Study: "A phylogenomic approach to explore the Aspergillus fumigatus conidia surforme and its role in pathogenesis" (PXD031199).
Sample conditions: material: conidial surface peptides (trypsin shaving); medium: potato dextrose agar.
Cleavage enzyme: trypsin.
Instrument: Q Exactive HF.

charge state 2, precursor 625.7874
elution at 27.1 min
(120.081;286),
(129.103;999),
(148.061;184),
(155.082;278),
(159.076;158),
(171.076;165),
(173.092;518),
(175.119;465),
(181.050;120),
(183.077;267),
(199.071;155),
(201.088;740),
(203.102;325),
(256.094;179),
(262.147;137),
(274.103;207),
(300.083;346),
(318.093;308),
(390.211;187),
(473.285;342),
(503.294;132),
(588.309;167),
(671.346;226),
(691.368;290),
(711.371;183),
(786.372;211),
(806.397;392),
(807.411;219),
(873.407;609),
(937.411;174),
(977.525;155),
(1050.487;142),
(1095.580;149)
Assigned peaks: a2+ at 173.09; y1+ at 175.12; b2-H2O+ at 183.08; b2+ at 201.09; y4+ at 473.29; y5+ at 588.31; y6-CH4SO+ at 671.35; y7-CH4SO+ at 786.37; y8-CH4SO+ at 873.41; y8+ at 937.41; y9+ at 1050.49
Assignment: EAISDM[Oxidation]DNLAR [99%]
Mods: oxidation on M6; Precursor mass error: -0.5 ppm; Share of listed intensity explained: 41%; Observed mass: 1249.560 Da; Specificity: one end was not made by the enzyme